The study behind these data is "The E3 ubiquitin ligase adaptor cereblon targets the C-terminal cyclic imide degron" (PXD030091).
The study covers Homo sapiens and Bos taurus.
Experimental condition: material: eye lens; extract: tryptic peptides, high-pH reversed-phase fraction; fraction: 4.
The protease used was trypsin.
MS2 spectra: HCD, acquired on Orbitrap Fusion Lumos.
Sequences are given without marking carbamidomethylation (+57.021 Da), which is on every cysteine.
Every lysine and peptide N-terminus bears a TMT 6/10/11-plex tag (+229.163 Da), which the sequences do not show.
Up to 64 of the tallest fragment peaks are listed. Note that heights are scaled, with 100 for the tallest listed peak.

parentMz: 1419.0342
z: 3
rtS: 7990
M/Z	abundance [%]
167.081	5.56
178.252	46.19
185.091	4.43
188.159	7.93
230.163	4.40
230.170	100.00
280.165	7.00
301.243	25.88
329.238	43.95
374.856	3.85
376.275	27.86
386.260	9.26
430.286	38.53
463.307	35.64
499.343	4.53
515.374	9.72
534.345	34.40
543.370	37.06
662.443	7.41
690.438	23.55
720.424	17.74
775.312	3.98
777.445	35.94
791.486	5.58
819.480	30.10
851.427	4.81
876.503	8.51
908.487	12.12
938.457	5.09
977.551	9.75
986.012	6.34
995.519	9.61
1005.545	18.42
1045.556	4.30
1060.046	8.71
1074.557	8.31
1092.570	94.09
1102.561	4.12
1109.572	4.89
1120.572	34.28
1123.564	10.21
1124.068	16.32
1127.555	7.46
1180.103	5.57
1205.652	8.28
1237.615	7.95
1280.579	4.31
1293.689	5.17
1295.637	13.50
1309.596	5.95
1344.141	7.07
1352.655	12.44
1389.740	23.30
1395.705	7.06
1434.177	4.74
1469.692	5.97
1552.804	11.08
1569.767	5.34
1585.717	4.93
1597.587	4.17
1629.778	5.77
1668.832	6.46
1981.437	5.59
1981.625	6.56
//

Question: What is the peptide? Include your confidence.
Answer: VTLFEGEN(+0.98)FQGCKFELNDDYPSLPSMGWASK
Match confidence: 98%

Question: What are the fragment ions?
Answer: 376.275 -> y1; 463.307 -> y2; 534.345 -> y3; 720.424 -> y4; 777.445 -> y5; 908.487 -> y6; 995.519 -> y7; 1092.570 -> y8; 1205.652 -> y9; 1389.740 -> y11; 1552.804 -> y12; 329.238 -> b1; 430.286 -> b2; 543.370 -> b3; 690.438 -> b4; 819.480 -> b5; 876.503 -> b6; 1005.545 -> b7; 1120.572 -> b8; 1395.705 -> b10; 1123.564 -> b15²⁺; 1180.103 -> b16²⁺; 1074.557 -> y8-H2O; 1102.561 -> b8-H2O; 301.243 -> a1; 515.374 -> a3; 662.443 -> a4; 791.486 -> a5; 977.551 -> a7; 167.081 -> PS-H2O internal; 185.091 -> PS internal; 230.170 -> cleaved tag; 1124.068 -> b15²⁺+i